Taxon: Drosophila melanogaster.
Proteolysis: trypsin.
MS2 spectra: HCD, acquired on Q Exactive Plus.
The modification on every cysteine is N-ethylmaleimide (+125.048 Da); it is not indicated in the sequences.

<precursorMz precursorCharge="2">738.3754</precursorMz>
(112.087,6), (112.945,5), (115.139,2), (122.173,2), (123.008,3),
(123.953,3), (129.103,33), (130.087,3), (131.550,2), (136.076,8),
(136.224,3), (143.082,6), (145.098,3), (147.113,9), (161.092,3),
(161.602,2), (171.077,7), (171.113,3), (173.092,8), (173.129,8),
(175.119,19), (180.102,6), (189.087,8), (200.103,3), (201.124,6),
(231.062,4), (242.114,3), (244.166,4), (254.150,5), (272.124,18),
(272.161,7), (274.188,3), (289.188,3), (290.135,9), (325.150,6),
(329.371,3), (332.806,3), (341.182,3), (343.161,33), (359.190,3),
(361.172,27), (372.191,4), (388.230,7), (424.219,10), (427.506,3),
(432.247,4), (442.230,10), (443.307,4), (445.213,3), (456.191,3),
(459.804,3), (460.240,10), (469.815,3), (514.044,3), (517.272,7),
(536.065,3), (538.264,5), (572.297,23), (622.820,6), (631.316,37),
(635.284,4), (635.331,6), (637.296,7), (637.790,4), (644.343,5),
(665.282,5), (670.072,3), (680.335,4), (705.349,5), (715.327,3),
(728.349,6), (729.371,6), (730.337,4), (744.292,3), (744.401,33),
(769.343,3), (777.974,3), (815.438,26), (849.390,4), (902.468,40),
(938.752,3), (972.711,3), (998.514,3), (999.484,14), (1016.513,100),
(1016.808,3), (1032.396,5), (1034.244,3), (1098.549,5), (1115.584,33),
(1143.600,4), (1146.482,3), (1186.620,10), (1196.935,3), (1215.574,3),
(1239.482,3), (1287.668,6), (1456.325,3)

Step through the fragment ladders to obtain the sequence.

A precursor at m/z 738.3754 with charge 2+ means a neutral mass of 1474.736 Da.

y series read C-terminus first; origin at water plus a proton (19.018):
y1 175.119: +156.101 = R
y2 274.188: +99.069 = V
y3 388.230: +114.042 = N
y4 517.272: +129.042 = E
y5 631.316: +114.044 = N
y6 744.401: +113.085 = L/I
y7 815.438: +71.037 = A
y8 902.468: +87.030 = S
y9 1016.513: +114.045 = N
y10 1115.584: +99.071 = V
y11 1186.620: +71.036 = A
y12 1287.668: +101.048 = T
The last y ion falls 188.08 short of MH+, which corresponds to a gap that fits G + M, or S + T (order open)

b series read N-terminus first; origin at a proton (1.007):
b2 189.087: +188.080 = a gap that fits G + M, or S + T (order open)
b3 290.135: +101.048 = T
b4 361.172: +71.037 = A
b5 460.240: +99.068 = V

From these steps alone: [188.080]TAVNSALNENVR. Mass does not tell L from I, so L stands for either.

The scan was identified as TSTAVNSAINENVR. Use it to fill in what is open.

TS weighs 188.080, for the gap of 188.080.
Calculated mass 1474.738 Da; observed 1474.736 Da.

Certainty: 99%
Peak annotations:
  112.087 immonium R-NH3
  145.098 internal TA-CO
  161.092 a2
  171.077 b2-H2O
  171.113 internal AV
  173.092 internal TA
  175.119 y1
  189.087 b2
  254.150 internal TAV-H2O
  272.124 b3-H2O
  272.161 internal TAV
  274.188 y2
  290.135 b3
  343.161 b4-H2O
  361.172 b4
  372.191 internal AVNS
  388.230 y3
  432.247 a5
  442.230 b5-H2O
  460.240 b5
  517.272 y4
  631.316 y5
  635.331 y12-H2O 2+
  715.327 b8-NH3
  729.371 parent-H2O 2+
  744.401 y6
  815.438 y7
  902.468 y8
  999.484 y9-NH3
  1016.513 y9
  1098.549 y10-NH3
  1115.584 y10
  1186.620 y11
  1287.668 y12